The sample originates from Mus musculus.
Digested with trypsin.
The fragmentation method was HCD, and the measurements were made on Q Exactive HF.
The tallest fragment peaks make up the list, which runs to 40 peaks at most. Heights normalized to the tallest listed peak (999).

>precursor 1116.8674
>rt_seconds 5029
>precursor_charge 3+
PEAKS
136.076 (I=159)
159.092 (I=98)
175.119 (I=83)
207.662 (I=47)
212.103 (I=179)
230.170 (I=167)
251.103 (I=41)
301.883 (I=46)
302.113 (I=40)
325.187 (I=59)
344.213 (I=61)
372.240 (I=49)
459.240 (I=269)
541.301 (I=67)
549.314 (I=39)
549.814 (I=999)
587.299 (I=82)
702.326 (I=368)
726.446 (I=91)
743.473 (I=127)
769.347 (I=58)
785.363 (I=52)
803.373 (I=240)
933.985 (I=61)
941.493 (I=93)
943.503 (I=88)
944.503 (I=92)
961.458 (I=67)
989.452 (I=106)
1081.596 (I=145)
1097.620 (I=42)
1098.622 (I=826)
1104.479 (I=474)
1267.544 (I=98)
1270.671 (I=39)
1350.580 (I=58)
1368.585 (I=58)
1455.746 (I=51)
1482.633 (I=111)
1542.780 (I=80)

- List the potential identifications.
  [TMT6plex]-NDQDTWDYTNPNLSGQGDPGSNPNK[TMT6plex]R
P(correct): 0.99

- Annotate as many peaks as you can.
  136.08 → imm(Y)
159.09 → imm(W)
175.12 → y1
212.10 → NP internal
230.17 → tag ion
302.11 → WD internal
325.19 → PNL internal
344.21 → b1
372.24 → y4^2
459.24 → b2
541.30 → y8-NH3^2
549.81 → y8^2
587.30 → b3
702.33 → b4
726.45 → y4-NH3
743.47 → y4
785.36 → b5-H2O
803.37 → b5
933.99 → y16^2
961.46 → a6
989.45 → b6
1081.60 → y8-NH3
1098.62 → y8
1104.48 → b7
1267.54 → b8
1270.67 → y10
1350.58 → b9-H2O
1368.59 → b9
1455.75 → y12
1482.63 → b10
1542.78 → y13